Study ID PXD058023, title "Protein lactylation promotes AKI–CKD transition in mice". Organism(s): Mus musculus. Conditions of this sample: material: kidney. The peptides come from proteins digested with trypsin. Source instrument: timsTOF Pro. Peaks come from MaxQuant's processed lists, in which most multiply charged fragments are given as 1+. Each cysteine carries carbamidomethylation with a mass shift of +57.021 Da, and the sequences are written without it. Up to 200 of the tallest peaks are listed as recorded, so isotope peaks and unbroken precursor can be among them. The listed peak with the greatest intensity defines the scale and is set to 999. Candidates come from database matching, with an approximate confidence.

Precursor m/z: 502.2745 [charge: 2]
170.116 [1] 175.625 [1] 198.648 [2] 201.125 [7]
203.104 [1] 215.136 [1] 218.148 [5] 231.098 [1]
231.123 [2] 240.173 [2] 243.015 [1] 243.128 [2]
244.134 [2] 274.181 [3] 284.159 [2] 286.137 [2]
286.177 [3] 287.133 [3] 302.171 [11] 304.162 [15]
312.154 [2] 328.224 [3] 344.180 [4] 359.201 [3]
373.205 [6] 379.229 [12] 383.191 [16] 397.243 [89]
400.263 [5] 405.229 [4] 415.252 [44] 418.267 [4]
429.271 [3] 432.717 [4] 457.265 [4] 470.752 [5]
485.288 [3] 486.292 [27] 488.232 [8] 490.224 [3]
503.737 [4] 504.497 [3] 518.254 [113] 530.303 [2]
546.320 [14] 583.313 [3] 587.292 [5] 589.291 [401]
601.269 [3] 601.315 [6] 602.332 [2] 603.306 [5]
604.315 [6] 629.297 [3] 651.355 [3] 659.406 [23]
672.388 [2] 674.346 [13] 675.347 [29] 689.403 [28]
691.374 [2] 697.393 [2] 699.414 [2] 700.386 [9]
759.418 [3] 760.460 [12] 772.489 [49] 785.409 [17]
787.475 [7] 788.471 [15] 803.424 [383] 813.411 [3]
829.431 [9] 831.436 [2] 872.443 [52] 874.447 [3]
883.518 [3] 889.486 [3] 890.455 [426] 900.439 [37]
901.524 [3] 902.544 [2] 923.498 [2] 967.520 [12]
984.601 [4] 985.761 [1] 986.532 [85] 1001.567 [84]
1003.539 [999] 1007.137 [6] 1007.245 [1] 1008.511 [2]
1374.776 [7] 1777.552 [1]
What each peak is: y(2) at 304.162; y(4) at 518.254; y(5) at 589.291; y(6) at 803.424; y(7) at 890.455; b(2) at 201.125; b(3) at 415.252; b(4) at 486.292; b(5) at 601.315; b(6) at 700.386; b(7) at 829.431; y(2)-NH3 at 287.133; y(6)-H2O at 785.409; y(7)-H2O at 872.443; b(3)-H2O at 397.243; b(5)-H2O at 583.313; a(6) at 672.388; p at 1003.539; internal SK[+86.0368]-H2O at 284.159; internal ADV at 286.137; internal K[+86.0368]A at 286.177; internal SK[+86.0368] at 302.171; internal SK[+86.0368]A at 373.205; internal SK[+86.0368]AD at 488.232
Best candidate: LSK[+86.0368]ADVER - highly likely, 90%
Modified residues: hydroxyisobutyrylation on K3 | Calculated monoisotopic mass: 1002.5346 Da | Precursor mass error: -0.1 ppm | Share of listed intensity explained: 82% | Bond coverage: 7 of 7 | Protein match: 26S proteasome non-ATPase regulatory subunit 11 (Psmd11, Q8BG32) | Observed mass: 1002.534 Da